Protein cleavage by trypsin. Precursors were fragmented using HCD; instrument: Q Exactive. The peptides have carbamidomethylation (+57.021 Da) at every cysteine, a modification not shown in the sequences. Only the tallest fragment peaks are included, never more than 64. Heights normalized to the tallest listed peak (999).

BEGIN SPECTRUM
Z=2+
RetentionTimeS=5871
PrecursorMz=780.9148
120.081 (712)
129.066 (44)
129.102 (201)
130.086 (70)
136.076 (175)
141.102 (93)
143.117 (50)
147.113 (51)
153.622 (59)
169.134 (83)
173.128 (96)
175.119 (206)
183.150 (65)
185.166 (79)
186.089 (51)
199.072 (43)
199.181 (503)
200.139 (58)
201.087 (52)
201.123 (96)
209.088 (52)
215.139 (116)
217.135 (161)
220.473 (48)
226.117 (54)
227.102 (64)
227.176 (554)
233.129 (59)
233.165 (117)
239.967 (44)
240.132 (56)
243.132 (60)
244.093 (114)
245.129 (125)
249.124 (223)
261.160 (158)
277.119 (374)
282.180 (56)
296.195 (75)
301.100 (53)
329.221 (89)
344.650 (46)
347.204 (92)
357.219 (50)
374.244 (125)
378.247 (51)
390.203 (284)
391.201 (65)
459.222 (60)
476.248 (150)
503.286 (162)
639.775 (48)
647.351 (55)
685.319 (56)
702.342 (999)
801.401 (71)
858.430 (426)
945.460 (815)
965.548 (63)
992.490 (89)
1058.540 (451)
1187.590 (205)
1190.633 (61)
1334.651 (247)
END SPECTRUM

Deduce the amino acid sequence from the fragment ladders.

The precursor at m/z 780.9148 with charge 2+ has a neutral mass of 1559.815 Da.

y series | from C-terminus | start H2O + H+ (19.018):
y1 175.119: +156.101 = R
y3 347.204: +172.085 = a mass that would fit A + T
y4 476.248: +129.044 = E
y6 702.342: +226.094 = a mass that would fit E + P
y7 801.401: +99.059 = V
y8 858.430: +57.029 = G
y9 945.460: +87.030 = S
y10 1058.540: +113.080 = L/I
y11 1187.590: +129.050 = E
y12 1334.651: +147.061 = F
From the last y ion up to MH+: 226.17 = maybe L/I + L/I

The b ions, taken from the N-terminus, build up from a proton (1.007):
b2 227.176: +226.169 = maybe L/I + L/I
b3 374.244: +147.068 = F
b4 503.286: +129.042 = E

Sequence with mass gaps: [226.169 Da]FELSGV[226.094 Da]E[172.085 Da]R. Each L may be isoleucine.

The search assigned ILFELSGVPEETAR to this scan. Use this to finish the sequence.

IL accounts for the 226.169 gap (calc. 226.168).
PE accounts for the 226.094 gap (calc. 226.095).
TA accounts for the 172.085 gap (calc. 172.085).
The peptide's calculated mass is 1559.820 Da.

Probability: 99%
Peak annotations:
702.342	y_6
945.460	y_9
120.081	Imm-F
227.176	b_2
199.181	a_2
1058.540	y_10
858.430	y_8
277.119	FE internal
390.203	LFE internal
1334.651	y_12
249.124	FE-28 internal
175.119	y_1
1187.590	y_11
503.286	b_4
261.160	LF internal
476.248	y_4
374.244	b_3
233.165	LF-28 internal
215.139	EL-28 internal
201.123	LS internal
173.128	LS-28 internal
347.204	y_3
801.401	y_7
227.102	PE internal
459.222	y_4-17
243.132	EL internal
685.319	y_6-17